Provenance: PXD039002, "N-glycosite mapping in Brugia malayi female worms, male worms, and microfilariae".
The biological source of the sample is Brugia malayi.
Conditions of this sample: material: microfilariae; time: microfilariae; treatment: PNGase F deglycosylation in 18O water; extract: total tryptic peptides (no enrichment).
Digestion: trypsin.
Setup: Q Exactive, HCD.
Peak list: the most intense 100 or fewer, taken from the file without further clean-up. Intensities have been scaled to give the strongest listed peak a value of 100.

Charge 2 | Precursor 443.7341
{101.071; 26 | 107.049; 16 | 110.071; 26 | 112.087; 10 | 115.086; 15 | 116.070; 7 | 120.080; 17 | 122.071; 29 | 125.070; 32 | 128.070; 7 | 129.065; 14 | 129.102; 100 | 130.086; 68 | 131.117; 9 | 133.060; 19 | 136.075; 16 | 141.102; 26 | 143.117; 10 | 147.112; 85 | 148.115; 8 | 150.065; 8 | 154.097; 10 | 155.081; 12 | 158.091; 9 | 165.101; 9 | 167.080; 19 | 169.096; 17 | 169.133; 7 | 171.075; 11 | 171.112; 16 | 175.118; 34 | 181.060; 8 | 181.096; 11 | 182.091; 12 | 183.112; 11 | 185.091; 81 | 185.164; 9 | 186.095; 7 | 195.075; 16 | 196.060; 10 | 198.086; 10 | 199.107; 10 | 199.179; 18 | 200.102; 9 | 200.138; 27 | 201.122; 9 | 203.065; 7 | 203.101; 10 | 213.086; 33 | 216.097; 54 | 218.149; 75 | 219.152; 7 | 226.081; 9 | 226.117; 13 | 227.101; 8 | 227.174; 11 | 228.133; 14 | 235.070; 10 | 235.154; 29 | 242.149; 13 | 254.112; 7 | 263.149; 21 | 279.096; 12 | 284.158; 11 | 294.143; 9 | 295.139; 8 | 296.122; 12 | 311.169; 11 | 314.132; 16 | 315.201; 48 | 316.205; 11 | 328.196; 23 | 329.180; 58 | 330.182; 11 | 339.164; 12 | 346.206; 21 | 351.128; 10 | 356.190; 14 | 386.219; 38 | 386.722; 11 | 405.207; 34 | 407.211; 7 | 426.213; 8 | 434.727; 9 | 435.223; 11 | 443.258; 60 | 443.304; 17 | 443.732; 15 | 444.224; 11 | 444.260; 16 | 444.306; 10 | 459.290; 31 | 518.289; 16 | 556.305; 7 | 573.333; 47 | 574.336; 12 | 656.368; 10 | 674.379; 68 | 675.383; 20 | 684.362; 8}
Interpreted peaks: 101.071 (immonium Q) | 129.102 (y1-H2O) | 130.086 (y1-NH3) | 147.112 (y1) | 148.115 (y1+i) | 185.091 (a2) | 186.095 (a2+i) | 195.075 (b2-H2O) | 200.138 (y2-H2O) | 201.122 (y2-NH3) | 213.086 (b2) | 218.149 (y2) | 219.152 (y2+i) | 296.122 (b3-H2O) | 314.132 (b3) | 328.196 (y3-H2O) | 329.180 (y3-NH3) | 330.182 (y3-NH3+i) | 346.206 (y3) | 356.190 (int NLQ) | 386.219 (y7^2) | 386.722 (y7^2+i) | 434.727 (parent-H2O^2) | 435.223 (parent-NH3^2) | 443.732 (parent^2) | 459.290 (y4) | 556.305 (y5-NH3) | 573.333 (y5) | 574.336 (y5+i) | 656.368 (y6-H2O) | 674.379 (y6) | 675.383 (y6+i)
Suggested sequence: DPTNLQAK
Certainty: almost certain, 99%
Molecular formula: C37H63N11O14
Theoretical neutral mass: 885.4556 Da
Error: -2.2 ppm
Intensity explained: 48%
Bonds covered: 7 of 7
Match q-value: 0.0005
Protein's organism: Brugia malayi
Measured neutral mass: 885.454 Da
Order not shown by the fragments: none